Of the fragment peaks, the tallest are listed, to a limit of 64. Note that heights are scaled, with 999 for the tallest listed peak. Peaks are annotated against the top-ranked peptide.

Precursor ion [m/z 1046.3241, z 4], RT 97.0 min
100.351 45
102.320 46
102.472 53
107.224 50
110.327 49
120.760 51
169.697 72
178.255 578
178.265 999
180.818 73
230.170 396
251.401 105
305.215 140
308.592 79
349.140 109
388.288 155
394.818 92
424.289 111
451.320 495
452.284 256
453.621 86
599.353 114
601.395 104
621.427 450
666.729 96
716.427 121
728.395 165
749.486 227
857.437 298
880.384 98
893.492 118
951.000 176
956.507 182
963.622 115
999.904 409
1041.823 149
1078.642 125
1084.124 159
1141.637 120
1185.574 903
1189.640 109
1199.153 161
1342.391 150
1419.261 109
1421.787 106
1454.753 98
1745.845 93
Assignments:
b7 1185.574
y1 451.320
y3 621.427
y19^3 999.904
b4 857.437
b1 452.284
y4 749.486
b5 956.507
b11^2 951.000
b3 728.395
y16^2 1199.153
y14^2 1084.124
parent-H2O^4 1041.823
cleaved tag 305.215
y7 1078.642
int. DPAK(tmtpro) 716.427
y15^2 1141.637
b10^2 893.492
y6 963.622
b2 599.353
a1 424.289
y10 1421.787
Match: (tmtpro)-FFEEVNDPAK(tmtpro)N(deam)DALEK(tmtpro)VEDDTLQGLK(tmtpro), probability 98%
Calculated mass: 4181.2526 Da
Matched intensity: 57%
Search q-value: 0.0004
Species: Mus musculus
Observed mass: 4181.267 Da
Order not fixed by the main ion series: N6-D7, P8-K10, A13-K16, V17-D19, T21-L22, G24-L25

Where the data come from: The material is from Mus musculus. Sample details: material: heart. Enzyme used for proteolysis: trypsin. MS2 spectra: HCD, acquired on Orbitrap Fusion Lumos.